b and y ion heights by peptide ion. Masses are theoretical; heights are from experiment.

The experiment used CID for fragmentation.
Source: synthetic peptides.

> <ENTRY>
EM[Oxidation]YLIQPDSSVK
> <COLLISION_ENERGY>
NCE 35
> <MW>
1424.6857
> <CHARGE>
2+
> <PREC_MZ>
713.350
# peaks
1. 632.325,100 <y6>
2. 760.384,71 <y7>
3. 535.272,55 <y5>
4. 873.468,39 <y8>
5. 648.829,16 <y11++>
6. 666.317,16 <b5>
7. 794.375,16 <b6>
8. 986.552,10 <y9>
9. 1149.615,10 <y10>
10. 553.233,6 <b4>
11. 440.149,3 <b3>
12. 1279.588,3 <b11>
$$$$

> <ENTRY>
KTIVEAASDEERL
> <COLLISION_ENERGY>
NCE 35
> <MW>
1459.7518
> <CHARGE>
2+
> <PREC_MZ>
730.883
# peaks
1. 890.421,100 <y8>
2. 1019.464,97 <y9>
3. 819.384,70 <y7>
4. 713.419,68 <b7>
5. 1118.532,63 <y10>
6. 665.336,59 <b12++>
7. 748.347,59 <y6>
8. 1332.664,51 <y12>
9. 546.288,48 <y4>
10. 1231.616,40 <y11>
11. 915.478,37 <b9>
12. 642.382,28 <b6>
13. 417.246,27 <y3>
14. 1044.521,25 <b10>
15. 571.345,22 <b5>
16. 661.315,18 <y5>
17. 442.302,13 <b4>
18. 288.203,10 <y2>
19. 616.312,9 <y11++>
20. 666.836,9 <y12++>
21. 800.451,9 <b8>
22. 343.234,8 <b3>
23. 1173.563,6 <b11>
24. 400.729,4 <b8++>
25. 230.150,3 <b2>
26. 357.213,3 <b7++>
27. 458.243,3 <b9++>
28. 559.770,3 <y10++>
29. 410.196,2 <y7++>
30. 510.236,2 <y9++>
31. 522.764,1 <b10++>
$$$$

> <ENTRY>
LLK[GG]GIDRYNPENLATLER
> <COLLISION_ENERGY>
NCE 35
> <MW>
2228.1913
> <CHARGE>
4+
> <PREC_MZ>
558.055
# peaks
1. 764.399,100 <b12++>
2. 518.293,90 <y4>
3. 509.935,88 <b12+++>
4. 571.309,88 <b14+++>
5. 547.630,75 <b13+++>
6. 471.921,73 <b11+++>
7. 594.330,58 <b9++>
8. 589.330,52 <y5>
9. 820.941,41 <b13++>
10. 707.378,37 <b11++>
11. 604.992,24 <b15+++>
12. 417.246,21 <y3>
13. 642.857,21 <b10++>
14. 816.457,13 <y7>
15. 856.460,12 <b14++>
16. 304.162,11 <y2>
17. 685.701,9 <b17+++>
18. 227.175,8 <b2>
19. 408.732,8 <y7++>
20. 469.313,7 <b3>
21. 259.650,6 <y4++>
22. 530.934,6 <y13+++>
23. 537.309,6 <b8++>
24. 295.169,5 <y5++>
25. 702.414,5 <y6>
26. 906.984,5 <b15++>
27. 473.254,4 <y8++>
28. 668.348,4 <y16+++>
29. 175.119,3 <y1>
30. 428.907,3 <b10+++>
31. 492.592,3 <y12+++>
32. 521.780,3 <y9++>
33. 526.335,3 <b4>
34. 351.711,2 <y6++>
35. 396.556,2 <b9+++>
36. 455.777,2 <b7++>
37. 587.636,2 <y15+++>
38. 639.419,2 <b5>
39. 706.043,2 <y17+++>
40. 754.446,2 <b6>
41. 320.213,1 <b5++>
42. 578.801,1 <y10++>
43. 1187.653,1 <b9>
$$$$

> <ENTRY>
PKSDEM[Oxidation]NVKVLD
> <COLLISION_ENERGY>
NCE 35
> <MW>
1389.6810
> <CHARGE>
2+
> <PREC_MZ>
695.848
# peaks
1. 629.329,100 <b11++>
2. 573.361,64 <y5>
3. 917.403,18 <b8>
4. 523.253,14 <b9++>
5. 687.404,14 <y6>
6. 1045.498,9 <b9>
7. 1165.541,8 <y10>
8. 474.292,7 <y4>
9. 963.482,7 <y8>
10. 647.321,6 <y11++>
11. 428.214,5 <b4>
12. 557.257,5 <b5>
13. 583.274,3 <y10++>
14. 834.439,3 <y7>
15. 226.155,2 <b2>
16. 247.129,2 <y2>
17. 1144.567,2 <b10>
18. 346.197,1 <y3>
19. 459.205,1 <b8++>
20. 482.244,1 <y8++>
21. 818.335,1 <b7>
22. 1078.509,1 <y9>
$$$$